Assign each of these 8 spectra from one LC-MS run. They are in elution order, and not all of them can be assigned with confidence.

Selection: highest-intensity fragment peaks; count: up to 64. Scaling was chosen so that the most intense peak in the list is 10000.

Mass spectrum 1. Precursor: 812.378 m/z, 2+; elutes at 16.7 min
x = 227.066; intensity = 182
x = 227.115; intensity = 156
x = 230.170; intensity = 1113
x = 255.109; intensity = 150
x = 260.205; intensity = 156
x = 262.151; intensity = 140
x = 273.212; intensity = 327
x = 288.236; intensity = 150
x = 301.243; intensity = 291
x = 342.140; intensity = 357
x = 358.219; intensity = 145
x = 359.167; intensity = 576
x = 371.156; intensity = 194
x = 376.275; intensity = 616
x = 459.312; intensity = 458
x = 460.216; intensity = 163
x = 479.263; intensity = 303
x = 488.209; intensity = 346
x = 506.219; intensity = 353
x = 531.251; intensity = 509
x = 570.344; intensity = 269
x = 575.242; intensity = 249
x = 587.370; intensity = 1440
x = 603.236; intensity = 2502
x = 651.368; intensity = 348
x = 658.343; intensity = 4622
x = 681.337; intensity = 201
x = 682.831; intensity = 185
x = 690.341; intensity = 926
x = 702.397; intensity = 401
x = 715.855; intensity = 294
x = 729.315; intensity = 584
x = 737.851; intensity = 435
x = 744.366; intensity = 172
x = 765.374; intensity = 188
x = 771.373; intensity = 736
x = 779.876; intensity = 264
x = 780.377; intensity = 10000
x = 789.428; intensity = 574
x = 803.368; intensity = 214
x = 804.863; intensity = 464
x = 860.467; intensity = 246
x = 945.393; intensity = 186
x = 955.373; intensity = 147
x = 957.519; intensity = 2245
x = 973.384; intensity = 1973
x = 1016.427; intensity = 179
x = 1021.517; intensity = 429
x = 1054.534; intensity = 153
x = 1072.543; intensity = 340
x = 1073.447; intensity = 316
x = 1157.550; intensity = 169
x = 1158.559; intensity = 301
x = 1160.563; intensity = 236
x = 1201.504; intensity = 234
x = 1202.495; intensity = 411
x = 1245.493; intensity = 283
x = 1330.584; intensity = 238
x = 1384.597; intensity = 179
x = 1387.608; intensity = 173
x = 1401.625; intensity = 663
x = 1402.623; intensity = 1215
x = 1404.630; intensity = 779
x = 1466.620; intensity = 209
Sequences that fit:
* (+42.01)-SDSRDPASDQM(+15.99)K(+229.16) (0.90)
Bonds covered: 5 of 11
Species: Mus musculus
Order not shown by the fragments: S1-D2, S3-R4, P6-D9, Q10-M11
What each peak is: 376.275 y1 | 651.368 y3 | 1021.517 y7 | 690.341 y10^2 | 488.209 b4 | 603.236 b5 | 973.384 b9 | 459.312 y2-CH4SO | 587.370 y3-CH4SO | 702.397 y4-CH4SO | 789.428 y5-CH4SO | 860.467 y6-CH4SO | 957.519 y7-CH4SO | 1072.543 y8-CH4SO | 658.343 y10-CH4SO^2 | 681.337 y10-H2O^2 | 227.066 b2-H2O | 955.373 b9-H2O | 460.216 a4 | 575.242 a5 | 945.393 a9 | 780.377 p-CH4SO^2 | 803.368 p-H2O^2 | 230.170 tag ion

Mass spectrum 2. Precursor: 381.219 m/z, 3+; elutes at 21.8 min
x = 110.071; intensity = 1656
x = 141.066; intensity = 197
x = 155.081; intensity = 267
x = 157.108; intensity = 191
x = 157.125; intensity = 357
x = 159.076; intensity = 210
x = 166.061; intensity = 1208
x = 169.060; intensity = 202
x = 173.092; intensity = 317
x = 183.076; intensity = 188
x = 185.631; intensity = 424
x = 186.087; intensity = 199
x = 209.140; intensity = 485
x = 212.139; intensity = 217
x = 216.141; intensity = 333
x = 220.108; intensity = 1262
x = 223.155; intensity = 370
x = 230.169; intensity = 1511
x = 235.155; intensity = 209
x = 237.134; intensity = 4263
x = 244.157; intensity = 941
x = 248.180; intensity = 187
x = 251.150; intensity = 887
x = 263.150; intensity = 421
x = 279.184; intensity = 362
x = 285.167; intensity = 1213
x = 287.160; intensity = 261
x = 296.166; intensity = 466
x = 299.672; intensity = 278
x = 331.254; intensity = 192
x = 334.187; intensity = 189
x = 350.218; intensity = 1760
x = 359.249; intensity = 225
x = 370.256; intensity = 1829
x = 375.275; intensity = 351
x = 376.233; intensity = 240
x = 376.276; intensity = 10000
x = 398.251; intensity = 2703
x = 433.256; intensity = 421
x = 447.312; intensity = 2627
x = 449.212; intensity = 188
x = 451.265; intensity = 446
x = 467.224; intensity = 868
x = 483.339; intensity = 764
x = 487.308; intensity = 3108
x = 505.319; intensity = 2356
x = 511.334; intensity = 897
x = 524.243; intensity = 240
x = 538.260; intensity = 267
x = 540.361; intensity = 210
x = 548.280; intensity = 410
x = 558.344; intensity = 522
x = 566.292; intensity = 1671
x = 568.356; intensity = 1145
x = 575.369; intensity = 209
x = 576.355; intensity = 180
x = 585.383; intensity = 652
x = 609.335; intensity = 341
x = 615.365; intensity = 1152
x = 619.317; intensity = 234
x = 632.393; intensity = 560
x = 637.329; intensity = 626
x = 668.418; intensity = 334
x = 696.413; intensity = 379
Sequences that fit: not identified

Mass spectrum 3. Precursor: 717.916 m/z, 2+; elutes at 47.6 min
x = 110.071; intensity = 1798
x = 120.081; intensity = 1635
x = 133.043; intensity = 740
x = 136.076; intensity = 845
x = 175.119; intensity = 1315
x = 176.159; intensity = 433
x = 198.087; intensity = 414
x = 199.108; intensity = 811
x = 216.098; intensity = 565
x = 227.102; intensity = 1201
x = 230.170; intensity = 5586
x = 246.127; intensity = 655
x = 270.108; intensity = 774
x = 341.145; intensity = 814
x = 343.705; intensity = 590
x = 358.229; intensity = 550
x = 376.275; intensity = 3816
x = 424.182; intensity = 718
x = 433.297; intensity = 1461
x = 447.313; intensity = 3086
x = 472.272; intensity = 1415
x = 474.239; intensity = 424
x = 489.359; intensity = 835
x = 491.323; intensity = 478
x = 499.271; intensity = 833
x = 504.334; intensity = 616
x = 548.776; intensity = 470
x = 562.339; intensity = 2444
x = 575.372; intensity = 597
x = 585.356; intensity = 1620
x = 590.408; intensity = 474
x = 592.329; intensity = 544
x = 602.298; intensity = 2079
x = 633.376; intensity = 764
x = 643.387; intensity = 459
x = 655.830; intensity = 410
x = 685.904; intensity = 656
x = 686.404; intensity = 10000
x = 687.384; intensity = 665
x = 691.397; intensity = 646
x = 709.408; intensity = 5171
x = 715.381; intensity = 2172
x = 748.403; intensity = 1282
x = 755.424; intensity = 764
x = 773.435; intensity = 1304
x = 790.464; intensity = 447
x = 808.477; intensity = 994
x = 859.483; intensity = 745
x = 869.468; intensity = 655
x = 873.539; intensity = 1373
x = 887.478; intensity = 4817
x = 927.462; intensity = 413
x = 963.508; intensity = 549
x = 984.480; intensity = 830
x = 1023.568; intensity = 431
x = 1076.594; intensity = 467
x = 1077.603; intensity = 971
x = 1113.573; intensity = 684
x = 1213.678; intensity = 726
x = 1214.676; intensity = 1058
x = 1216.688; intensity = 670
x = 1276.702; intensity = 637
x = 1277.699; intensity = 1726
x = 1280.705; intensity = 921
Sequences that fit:
* (+229.16)-QSFVQSGLLAR (0.90)
Bonds covered: 6 of 10
Species: Mus musculus
Order not shown by the fragments: S2-F3, Q5-G7, L9-A10
What each peak is: 175.119 y1 | 1077.603 y10 | 358.229 b1 | 592.329 b3 | 691.397 b4 | 963.508 b7 | 1076.594 b8 | 709.408 p-NH3^2 | 120.081 Imm-F | 230.170 tag ion

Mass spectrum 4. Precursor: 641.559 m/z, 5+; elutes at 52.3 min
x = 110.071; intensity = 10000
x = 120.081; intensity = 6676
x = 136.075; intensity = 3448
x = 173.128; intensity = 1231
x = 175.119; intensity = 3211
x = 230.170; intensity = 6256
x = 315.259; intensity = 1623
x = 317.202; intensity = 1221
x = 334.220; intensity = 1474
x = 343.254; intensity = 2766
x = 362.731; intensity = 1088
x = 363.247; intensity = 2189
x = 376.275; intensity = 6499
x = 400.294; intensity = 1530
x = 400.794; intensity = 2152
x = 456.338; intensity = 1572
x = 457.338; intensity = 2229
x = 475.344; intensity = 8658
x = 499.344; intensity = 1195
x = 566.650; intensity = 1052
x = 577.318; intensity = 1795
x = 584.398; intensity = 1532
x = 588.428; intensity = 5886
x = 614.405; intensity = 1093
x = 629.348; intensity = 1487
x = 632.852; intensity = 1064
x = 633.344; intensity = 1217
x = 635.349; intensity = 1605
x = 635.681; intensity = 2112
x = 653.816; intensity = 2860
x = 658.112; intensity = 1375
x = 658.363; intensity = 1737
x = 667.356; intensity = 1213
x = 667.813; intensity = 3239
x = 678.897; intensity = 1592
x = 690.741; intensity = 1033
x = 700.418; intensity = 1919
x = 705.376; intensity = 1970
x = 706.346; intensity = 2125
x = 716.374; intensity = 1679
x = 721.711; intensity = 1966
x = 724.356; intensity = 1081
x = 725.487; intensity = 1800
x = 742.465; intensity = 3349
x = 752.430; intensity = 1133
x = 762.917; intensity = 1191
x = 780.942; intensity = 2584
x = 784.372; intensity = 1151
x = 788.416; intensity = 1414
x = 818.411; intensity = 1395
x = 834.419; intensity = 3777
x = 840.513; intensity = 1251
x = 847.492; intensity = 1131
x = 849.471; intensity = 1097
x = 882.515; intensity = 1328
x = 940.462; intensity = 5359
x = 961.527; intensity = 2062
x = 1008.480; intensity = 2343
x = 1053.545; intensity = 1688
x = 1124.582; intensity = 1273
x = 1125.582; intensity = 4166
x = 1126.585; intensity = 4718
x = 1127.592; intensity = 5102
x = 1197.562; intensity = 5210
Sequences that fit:
* (+229.16)-LLQTGVSLYNTSHGFHEEEVK(+229.16)K(+229.16) (0.98)
Bonds covered: 13 of 21
Species: Mus musculus
Order not shown by the fragments: T4-G5, S7-L8, T11-S12, H16-K21
What each peak is: 376.275 y1 | 678.897 y7^2 | 752.430 y8^2 | 780.942 y9^2 | 849.471 y10^2 | 566.650 y10^3 | 629.348 y12^3 | 667.356 y13^3 | 721.711 y14^3 | 788.416 y16^3 | 343.254 b1 | 456.338 b2 | 584.398 b3 | 742.465 b5 | 315.259 a1 | 110.071 Imm-H | 120.081 Imm-F | 136.075 Imm-Y | 230.170 tag ion
Probably mixed in: (+229.16)-SPYQEFTDHLVK(+229.16), 3+, precursor 641.35. Ions: 475.344 y2 | 577.318 b3 | 588.428 y3 | 705.376 b4 | 725.487 y4 | 834.419 b5 | 840.513 y5 | 1197.562 b8

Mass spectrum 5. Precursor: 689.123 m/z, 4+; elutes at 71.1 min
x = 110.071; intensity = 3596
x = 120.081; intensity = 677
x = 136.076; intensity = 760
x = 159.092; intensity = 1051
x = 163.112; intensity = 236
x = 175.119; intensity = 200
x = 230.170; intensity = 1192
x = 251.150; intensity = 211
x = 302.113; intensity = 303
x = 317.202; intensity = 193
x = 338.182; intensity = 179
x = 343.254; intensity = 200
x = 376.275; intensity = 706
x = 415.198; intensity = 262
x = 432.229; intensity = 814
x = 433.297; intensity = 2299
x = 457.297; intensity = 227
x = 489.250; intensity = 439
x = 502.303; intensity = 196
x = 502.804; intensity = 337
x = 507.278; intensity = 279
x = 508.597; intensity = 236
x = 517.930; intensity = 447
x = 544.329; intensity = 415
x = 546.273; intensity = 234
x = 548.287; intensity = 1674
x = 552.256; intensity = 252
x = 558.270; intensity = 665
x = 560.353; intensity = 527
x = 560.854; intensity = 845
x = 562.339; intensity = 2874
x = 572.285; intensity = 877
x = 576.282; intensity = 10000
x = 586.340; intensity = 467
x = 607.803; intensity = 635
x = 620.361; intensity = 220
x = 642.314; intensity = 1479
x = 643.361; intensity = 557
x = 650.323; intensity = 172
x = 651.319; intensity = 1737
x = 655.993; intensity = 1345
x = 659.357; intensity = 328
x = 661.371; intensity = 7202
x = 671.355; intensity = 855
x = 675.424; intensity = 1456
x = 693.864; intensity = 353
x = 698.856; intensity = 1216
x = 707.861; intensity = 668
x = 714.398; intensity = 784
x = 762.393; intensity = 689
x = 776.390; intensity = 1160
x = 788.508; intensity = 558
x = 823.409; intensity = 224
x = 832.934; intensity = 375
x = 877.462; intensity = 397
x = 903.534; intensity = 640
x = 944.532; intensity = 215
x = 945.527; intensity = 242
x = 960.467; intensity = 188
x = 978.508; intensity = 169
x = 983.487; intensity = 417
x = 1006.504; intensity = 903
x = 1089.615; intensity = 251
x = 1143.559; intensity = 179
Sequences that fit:
* (+229.16)-LNEQYEHASIHLWDLLEGK(+229.16) (0.99)
Bonds covered: 18 of 18
Species: Mus musculus
Order not shown by the fragments: none
What each peak is: 376.275 y1 | 433.297 y2 | 562.339 y3 | 675.424 y4 | 788.508 y5 | 903.534 y6 | 1089.615 y7 | 343.254 b1 | 457.297 b2 | 586.340 b3 | 714.398 b4 | 877.462 b5 | 1006.504 b6 | 1143.559 b7 | 572.285 b7^2 | 607.803 b8^2 | 651.319 b9^2 | 707.861 b10^2 | 776.390 b11^2 | 517.930 b11^3 | 832.934 b12^2 | 983.487 b14^2 | 655.993 b14^3 | 544.329 y3-H2O | 661.371 y9-H2O^2 | 642.314 b9-H2O^2 | 698.856 b10-H2O^2 | 978.508 a6 | 251.150 int(IH) | 302.113 int(WD) | 338.182 int(SIH) | 415.198 int(LWD) | 552.256 int(HLWD) | 110.071 Imm-H | 136.076 Imm-Y | 159.092 Imm-W | 230.170 tag ion

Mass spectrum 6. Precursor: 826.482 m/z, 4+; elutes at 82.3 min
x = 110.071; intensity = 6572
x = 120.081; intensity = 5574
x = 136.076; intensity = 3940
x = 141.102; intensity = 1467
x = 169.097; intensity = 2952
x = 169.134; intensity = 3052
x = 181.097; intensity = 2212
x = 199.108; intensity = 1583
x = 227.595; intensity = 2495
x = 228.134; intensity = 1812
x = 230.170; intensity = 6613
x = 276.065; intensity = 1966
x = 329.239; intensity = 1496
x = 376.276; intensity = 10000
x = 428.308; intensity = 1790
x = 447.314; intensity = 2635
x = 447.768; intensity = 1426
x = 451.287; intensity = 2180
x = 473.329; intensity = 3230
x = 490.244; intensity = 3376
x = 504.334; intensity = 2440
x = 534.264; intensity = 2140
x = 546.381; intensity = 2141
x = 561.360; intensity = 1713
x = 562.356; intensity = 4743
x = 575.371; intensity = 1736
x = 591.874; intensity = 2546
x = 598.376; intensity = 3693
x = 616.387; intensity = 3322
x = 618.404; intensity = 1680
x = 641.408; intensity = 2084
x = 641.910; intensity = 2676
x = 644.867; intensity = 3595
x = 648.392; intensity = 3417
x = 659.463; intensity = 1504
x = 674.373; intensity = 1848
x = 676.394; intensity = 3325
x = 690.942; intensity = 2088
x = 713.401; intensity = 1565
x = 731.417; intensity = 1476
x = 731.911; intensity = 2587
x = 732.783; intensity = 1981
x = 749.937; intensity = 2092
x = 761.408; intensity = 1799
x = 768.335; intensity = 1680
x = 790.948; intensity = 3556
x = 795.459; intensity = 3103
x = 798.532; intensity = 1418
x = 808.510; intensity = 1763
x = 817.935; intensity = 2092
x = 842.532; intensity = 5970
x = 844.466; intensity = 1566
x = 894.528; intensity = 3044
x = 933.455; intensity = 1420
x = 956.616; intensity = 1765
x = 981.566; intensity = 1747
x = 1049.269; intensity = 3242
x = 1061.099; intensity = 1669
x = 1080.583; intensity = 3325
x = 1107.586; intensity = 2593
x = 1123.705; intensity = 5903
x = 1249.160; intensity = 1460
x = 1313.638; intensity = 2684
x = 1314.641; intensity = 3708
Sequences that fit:
* (+229.16)-QWK(+229.16)PALVVLTEK(+229.16)DLLIYDSMPR (0.90)
Bonds covered: 7 of 21
Species: Mus musculus
Order not shown by the fragments: Q1-K3, P4-L6, L9-D13, Y17-D18, S19-R22
What each peak is: 490.244 y4 | 768.335 y6 | 1107.586 y9 | 1061.099 y16^2 | 451.287 b3^2 | 591.874 b6^2 | 641.408 b7^2 | 690.942 b8^2 | 732.783 b13^3 | 136.076 Imm-Y | 230.170 tag ion | 641.910 b7^2 M+1

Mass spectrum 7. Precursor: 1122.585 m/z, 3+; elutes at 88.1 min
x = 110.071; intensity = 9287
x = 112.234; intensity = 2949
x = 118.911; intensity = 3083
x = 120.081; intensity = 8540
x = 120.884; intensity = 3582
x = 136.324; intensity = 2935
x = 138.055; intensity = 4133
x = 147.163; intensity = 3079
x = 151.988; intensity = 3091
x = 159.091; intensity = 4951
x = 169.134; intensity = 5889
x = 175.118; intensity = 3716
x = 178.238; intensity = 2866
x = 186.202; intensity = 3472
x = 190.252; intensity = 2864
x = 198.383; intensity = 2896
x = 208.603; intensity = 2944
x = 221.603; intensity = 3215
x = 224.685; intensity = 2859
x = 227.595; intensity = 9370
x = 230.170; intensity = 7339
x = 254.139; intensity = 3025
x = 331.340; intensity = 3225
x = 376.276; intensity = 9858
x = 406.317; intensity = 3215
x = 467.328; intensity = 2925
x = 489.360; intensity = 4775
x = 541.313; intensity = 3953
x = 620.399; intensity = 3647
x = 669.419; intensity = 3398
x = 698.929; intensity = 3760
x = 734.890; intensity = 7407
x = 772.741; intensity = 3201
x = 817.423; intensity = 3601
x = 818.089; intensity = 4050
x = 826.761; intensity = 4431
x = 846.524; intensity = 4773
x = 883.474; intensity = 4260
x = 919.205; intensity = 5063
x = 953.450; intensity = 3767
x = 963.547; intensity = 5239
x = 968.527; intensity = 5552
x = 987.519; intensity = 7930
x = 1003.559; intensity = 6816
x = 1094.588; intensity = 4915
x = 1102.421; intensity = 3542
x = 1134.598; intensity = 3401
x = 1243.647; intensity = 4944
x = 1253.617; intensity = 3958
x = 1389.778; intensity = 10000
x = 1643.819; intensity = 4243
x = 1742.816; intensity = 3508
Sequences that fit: none found

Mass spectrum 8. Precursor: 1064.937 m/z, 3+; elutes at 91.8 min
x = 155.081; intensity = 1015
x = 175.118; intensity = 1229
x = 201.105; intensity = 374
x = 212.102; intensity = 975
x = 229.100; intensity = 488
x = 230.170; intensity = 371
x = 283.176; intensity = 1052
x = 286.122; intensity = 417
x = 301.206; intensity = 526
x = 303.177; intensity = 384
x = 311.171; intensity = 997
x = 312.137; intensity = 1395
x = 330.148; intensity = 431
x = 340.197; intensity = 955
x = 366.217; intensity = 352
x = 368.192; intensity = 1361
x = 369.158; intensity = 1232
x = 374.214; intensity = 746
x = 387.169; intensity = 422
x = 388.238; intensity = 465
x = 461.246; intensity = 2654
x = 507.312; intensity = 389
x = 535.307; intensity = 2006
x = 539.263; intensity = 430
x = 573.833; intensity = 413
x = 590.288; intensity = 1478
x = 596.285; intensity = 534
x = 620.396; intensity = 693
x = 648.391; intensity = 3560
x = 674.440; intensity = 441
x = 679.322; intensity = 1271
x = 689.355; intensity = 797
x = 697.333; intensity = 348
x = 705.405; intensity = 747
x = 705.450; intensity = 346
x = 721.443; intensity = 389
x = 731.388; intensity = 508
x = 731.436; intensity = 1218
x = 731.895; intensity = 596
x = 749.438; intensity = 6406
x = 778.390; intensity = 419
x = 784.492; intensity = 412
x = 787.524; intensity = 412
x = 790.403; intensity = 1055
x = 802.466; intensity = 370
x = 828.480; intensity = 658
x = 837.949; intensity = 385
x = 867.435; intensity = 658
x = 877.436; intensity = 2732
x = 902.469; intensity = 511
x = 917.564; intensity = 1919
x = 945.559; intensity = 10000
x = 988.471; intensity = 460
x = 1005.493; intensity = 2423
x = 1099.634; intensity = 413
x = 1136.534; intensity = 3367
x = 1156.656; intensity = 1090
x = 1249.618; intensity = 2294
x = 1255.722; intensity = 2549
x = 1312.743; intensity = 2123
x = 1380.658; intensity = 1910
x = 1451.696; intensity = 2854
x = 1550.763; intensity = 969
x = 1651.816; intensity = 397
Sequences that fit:
* (+229.16)-K(+229.16)EDIAMWEVNEAFSVVVLANIK(+229.16) (0.90)
Bonds covered: 6 of 21
Species: Mus musculus
Order not shown by the fragments: K1-M6, W7-E8, V9-N10, A12-V17, A19-K22
What each peak is: 674.440 y4 | 787.524 y5 | 573.833 b6^2 | 731.388 b8^2 | 837.949 b10^2 | 902.469 b11^2 | 230.170 tag ion | 731.895 b8^2 M+1
Probably mixed in: (+229.16)-ASFITPVPGGVGPMTVAMLMQSTVESAQR, 3+, precursor 1064.55. Ions: 175.118 y1 | 303.177 y2 | 374.214 y3 | 388.238 b2 | 461.246 y4 | 535.307 b3 | 590.288 y5 | 648.391 b4 | 689.355 y6 | 749.438 b5 | 790.403 y7 | 877.436 y8 | 945.559 b7 | 1005.493 y9 | 1099.634 b9 | 1136.534 y10 | 1156.656 b10 | 1249.618 y11 | 1255.722 b11 | 1312.743 b12 | 1380.658 y12 | 1451.696 y13 | 1550.763 y14 | 1651.816 y15

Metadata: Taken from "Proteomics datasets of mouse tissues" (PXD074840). The sample was prepared from Mus musculus. Experimental condition: strain: C57BL/6N; sex: male and female mixed in TMT set. Protein cleavage by trypsin. Instrument = Orbitrap Exploris 240; fragmentation = HCD.